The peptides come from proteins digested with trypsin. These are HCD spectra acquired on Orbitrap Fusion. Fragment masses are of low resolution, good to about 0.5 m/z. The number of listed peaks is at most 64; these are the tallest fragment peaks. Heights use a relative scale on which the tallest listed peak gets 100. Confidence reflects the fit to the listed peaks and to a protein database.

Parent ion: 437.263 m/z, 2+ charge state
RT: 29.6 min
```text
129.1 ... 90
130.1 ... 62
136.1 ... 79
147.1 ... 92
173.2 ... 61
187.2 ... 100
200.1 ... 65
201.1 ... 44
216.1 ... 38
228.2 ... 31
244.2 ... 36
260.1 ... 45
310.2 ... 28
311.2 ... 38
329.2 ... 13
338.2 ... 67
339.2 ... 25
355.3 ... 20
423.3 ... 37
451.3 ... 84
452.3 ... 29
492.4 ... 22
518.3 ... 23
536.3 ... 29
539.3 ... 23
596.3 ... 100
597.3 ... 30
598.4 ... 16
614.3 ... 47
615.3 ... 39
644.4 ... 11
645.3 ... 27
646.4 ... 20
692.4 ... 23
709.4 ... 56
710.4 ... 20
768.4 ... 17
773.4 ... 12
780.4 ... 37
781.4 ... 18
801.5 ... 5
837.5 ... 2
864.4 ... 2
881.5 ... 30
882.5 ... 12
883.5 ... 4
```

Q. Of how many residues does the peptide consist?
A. Residues: 7.

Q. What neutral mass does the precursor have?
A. Taking the proton mass 1.00728 off the m/z and then multiplying by 2 gives 872.511 Da.

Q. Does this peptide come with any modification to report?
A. No, there is none to report.

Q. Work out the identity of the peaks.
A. 147.1 y1 +K | 260.1 y2 +L | 423.3 y3 +Y | 536.3 y4 +L | 338.2 b3 +HSL | 451.3 b4 +L | 614.3 b5 +Y | 129.1 y1-H2O | 518.3 y4-H2O | 596.3 b5-H2O | 709.4 b6-H2O | 310.2 a3 | 136.1 imm. Y | 452.3 b4 isotope | 597.3 b5-H2O isotope | 710.4 b6-H2O isotope

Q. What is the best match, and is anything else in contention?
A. HSLLYLK
Probability correct: 0.95

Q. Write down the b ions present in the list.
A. b3, b4 and b5.

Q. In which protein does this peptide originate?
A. Serine/threonine-protein kinase LMTK1 (AATK, Q6ZMQ8), residues 123 to 129.

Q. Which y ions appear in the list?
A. y1, y2, y3 and y4.

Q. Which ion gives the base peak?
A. m/z 596.3, ion b5-H2O, the first 5 residues (HSLLY), charge 1+ after loss of water.